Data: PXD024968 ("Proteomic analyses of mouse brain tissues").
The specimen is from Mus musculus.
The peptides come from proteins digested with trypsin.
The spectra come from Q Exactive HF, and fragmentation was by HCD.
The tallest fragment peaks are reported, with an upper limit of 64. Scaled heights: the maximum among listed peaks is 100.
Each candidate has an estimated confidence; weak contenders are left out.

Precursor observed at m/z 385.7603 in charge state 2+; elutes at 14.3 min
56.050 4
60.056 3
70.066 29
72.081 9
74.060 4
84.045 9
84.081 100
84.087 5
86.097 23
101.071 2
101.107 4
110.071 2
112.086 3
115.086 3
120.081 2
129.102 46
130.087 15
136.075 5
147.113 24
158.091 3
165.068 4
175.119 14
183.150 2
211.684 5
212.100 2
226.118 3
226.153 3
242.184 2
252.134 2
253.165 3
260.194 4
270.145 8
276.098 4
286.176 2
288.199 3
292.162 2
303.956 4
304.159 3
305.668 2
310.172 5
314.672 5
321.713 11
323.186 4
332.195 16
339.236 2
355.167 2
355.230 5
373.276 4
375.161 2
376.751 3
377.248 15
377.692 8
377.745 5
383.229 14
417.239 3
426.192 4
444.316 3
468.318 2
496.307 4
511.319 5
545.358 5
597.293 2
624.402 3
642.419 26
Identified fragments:
* 147.113 = y1
* 260.194 = y2
* 373.276 = y3
* 444.316 = y4
* 545.358 = y5
* 642.419 = y6
* 321.713 = y6++
* 226.153 = b2
* 511.319 = b5
* 624.402 = b6
* 129.102 = y1-H2O
* 130.087 = y1-NH3
* 242.184 = y2-H2O
* 310.172 = b3-NH3
* 101.107 = a1
* 376.751 = parent-H2O++
* 377.248 = parent-NH3++
* 252.134 = int(PTA-H2O)
* 270.145 = int(PTA)
* 286.176 = int(TAL)
* 496.307 = int(PTALL)
* 70.066 = immonium P
* 74.060 = immonium T
* 84.081 = immonium K-NH3
* 86.097 = immonium L/I
Sequence: KPTALLK
Reliability: 99%
PTMs: none; Chemical formula: C36H67N9O9; Calculated mass: 769.5062 Da; Intensity explained: 67%; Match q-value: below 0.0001